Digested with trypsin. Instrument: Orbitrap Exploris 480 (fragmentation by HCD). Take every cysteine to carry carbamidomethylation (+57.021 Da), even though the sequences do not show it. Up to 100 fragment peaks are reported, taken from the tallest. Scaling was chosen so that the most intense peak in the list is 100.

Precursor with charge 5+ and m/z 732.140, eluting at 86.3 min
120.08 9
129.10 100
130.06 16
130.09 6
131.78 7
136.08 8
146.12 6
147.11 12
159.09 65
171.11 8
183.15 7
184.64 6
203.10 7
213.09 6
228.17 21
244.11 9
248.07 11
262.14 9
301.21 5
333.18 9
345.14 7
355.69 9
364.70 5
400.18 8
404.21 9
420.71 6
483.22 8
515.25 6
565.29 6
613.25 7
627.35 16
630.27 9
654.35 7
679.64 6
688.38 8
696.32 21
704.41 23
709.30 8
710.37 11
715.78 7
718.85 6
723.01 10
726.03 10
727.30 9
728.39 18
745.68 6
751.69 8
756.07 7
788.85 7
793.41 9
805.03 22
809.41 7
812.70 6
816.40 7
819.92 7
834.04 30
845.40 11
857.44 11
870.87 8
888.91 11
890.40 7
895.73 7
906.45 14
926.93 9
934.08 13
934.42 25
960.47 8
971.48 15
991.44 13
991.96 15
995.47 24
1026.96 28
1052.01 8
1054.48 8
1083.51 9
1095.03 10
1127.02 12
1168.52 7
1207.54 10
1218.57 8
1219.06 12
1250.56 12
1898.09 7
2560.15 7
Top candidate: KVPTSNTEGGWSCSLAEYIRHN[Deamidated]DM[Oxidation]PIYEAADK
Assignment confidence: 95%
Other possibilities: -
Mods: deamidation on N22 and oxidation on M24 | Precursor neutral mass: 3655.664 Da
Fragment assignments: 129.10 (y1-H2O), 130.09 (y1-NH3), 136.08 (imm(Y)), 147.11 (y1), 159.09 (imm(W)), 228.17 (b2), 244.11 (internal GW), 248.07 (internal SC), 262.14 (y2), 333.18 (y3), 345.14 (internal NTE), 355.69 (b7-H2O++), 364.70 (b7++), 400.18 (internal PTSN), 404.21 (y4), 420.71 (b8-NH3++), 627.35 (b6), 630.27 (internal PTSNTE), 696.32 (y6), 728.39 (b7), 751.69 (y19+++), 788.85 (y13++), 805.03 (y20+++), 809.41 (y7), 834.04 (y21+++), 845.40 (y14++), 857.44 (b8), 906.45 (y8), 926.93 (y15++), 934.08 (y24+++), 934.42 (y24+++ M+1), 971.48 (b10), 991.44 (y16++), 1026.96 (y17++), 1083.51 (y18++), 1095.03 (y19-CH4SO++), 1127.02 (y19++), 1168.52 (y10), 1250.56 (y21++)